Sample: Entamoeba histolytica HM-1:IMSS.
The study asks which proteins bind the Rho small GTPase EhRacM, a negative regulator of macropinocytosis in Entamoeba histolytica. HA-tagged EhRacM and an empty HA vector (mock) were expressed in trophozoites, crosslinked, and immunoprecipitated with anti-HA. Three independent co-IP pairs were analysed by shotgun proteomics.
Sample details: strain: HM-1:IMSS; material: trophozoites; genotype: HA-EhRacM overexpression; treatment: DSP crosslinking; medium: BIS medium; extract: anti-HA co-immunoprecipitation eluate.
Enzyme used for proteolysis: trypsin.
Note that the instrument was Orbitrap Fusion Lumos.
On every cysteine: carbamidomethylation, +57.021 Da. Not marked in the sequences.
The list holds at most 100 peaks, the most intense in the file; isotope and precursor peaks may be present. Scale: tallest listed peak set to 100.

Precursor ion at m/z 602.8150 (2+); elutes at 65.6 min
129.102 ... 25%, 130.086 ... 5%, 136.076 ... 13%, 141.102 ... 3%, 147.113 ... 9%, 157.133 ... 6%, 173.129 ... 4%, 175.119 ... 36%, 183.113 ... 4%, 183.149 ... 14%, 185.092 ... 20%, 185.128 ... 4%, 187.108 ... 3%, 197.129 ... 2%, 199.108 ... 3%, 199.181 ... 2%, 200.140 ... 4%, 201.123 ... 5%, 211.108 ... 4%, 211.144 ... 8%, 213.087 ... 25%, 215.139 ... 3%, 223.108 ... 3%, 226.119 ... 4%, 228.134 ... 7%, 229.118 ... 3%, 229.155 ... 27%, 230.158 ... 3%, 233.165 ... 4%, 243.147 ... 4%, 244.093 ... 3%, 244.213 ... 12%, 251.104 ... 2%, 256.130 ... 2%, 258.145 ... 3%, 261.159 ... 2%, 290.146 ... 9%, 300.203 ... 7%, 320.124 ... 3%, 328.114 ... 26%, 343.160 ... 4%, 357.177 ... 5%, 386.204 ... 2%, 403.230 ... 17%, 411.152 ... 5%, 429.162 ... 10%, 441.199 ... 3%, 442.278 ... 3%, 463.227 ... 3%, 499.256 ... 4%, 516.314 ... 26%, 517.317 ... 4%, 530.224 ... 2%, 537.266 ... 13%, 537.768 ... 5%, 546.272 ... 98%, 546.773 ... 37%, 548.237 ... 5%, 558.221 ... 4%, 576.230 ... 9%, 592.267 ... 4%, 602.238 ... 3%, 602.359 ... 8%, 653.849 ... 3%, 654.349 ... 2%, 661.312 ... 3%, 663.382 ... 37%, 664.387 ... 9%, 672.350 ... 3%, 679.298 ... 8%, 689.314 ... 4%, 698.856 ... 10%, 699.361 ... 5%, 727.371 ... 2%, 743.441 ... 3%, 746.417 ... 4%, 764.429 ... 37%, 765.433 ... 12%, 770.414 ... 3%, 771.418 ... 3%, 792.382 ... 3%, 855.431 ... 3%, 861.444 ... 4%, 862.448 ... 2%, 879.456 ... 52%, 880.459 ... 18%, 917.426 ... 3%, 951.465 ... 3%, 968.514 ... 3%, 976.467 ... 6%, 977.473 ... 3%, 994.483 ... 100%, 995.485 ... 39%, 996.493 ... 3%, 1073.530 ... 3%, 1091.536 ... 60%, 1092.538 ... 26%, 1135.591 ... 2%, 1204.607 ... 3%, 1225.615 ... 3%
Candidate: IPDDTFILDR
Match confidence: 99%
Also possible: nothing close
Modifications: none
Backbone bonds with an ion: 9 of 9
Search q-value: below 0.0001
Measured neutral mass: 1203.615 Da
Stretches of unproven order: none
Matched peaks:
mz,ion
175.119,y1
290.146,y2
403.230,y3
516.314,y4
663.382,y5
764.429,y6
879.456,y7
994.483,y8
1091.536,y9
546.272,y9(2+)
211.144,b2
441.199,b4
689.314,b6
386.204,y3-17
746.417,y6-18
861.444,y7-18
976.467,y8-18
1073.530,y9-18
537.266,y9-18(2+)
183.149,a2
185.092,internal PD-28
201.123,internal LD-28
213.087,internal PD
229.118,internal LD
233.165,internal FI-28
261.159,internal FI
328.114,internal PDD
429.162,internal PDDT
576.230,internal PDDTF
517.317,y4 isotope
537.768,y9-18(2+) isotope
546.773,y9(2+) isotope
664.387,y5 isotope
765.433,y6 isotope
862.448,y7-18 isotope
880.459,y7 isotope
977.473,y8-18 isotope
995.485,y8 isotope
996.493,y8 2nd isotope
1092.538,y9 isotope